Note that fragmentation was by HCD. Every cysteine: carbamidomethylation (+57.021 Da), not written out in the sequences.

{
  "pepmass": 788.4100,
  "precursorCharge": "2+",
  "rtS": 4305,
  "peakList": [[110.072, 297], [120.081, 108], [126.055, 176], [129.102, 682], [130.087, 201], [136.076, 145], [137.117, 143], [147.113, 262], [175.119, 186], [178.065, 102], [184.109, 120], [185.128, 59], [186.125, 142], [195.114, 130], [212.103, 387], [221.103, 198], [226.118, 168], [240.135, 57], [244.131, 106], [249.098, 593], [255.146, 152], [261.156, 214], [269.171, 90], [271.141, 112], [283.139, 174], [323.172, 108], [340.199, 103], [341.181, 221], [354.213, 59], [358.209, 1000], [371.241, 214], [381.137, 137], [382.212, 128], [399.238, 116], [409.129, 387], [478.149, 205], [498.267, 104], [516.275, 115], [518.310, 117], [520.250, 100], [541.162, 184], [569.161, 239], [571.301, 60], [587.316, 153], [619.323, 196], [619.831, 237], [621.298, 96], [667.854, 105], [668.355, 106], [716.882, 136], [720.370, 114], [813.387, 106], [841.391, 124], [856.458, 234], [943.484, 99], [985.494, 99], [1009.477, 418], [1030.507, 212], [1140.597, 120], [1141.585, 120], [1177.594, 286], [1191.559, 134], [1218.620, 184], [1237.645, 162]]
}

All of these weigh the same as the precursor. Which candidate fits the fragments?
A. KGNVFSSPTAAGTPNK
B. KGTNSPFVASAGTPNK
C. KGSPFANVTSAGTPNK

Result: A, KGNVFSSPTAAGTPNK. Matched b and y ions: 13 for A, 7 for B and 7 for C.

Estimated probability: 99%
Interpreted peaks:
y1+: 147.113
y2+: 261.156
y3+: 358.209
y5+: 516.275
y6+: 587.316
y9+: 856.458
y10+: 943.484
y11+: 1030.507
y12+: 1177.594
b2+: 186.125
b4+: 399.238
b7+: 720.370
b13+: 1218.620
y1-H2O+: 129.102
y1-NH3+: 130.087
y2-NH3+: 244.131
y3-H2O+: 340.199
y3-NH3+: 341.181
y5-H2O+: 498.267
b3-NH3+: 283.139
b4-NH3+: 382.212
a4+: 371.241
int(GNV): 271.141
immonium F: 120.081